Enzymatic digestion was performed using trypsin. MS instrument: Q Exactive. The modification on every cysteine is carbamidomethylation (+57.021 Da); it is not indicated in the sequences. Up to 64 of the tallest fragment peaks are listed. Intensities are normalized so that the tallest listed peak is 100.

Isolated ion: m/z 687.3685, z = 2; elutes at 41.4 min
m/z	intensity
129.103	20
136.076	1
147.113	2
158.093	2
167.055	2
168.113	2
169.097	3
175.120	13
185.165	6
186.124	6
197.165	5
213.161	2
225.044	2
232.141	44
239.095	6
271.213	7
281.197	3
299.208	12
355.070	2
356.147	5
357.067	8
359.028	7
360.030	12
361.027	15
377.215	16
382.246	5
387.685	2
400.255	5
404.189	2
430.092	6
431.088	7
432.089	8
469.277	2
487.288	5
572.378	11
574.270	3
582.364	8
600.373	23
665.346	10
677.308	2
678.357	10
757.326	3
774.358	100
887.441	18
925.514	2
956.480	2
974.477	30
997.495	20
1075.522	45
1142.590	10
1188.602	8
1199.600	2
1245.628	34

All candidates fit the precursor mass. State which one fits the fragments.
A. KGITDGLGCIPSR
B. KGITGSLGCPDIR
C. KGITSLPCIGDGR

C

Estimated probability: 99%
Fragment assignments: y_1-NH3 (158.093); b_2-H2O (168.113); b_2-NH3 (169.097); y_1 (175.120); b_2 (186.124); y_2 (232.141); a_3 (271.213); b_3-H2O (281.197); b_3 (299.208); b_4-H2O (382.246); y_7++ (387.685); b_4 (400.255); y_4 (404.189); b_5-H2O (469.277); b_5 (487.288); a_6 (572.378); b_6-H2O (582.364); b_6 (600.373); y_6 (677.308); p-H2O++ (678.357); y_7-NH3 (757.326); y_7 (774.358); y_8 (887.441); y_9 (974.477); y_10 (1075.522); b_11 (1142.590); y_11 (1188.602); b_12 (1199.600); y_12 (1245.628)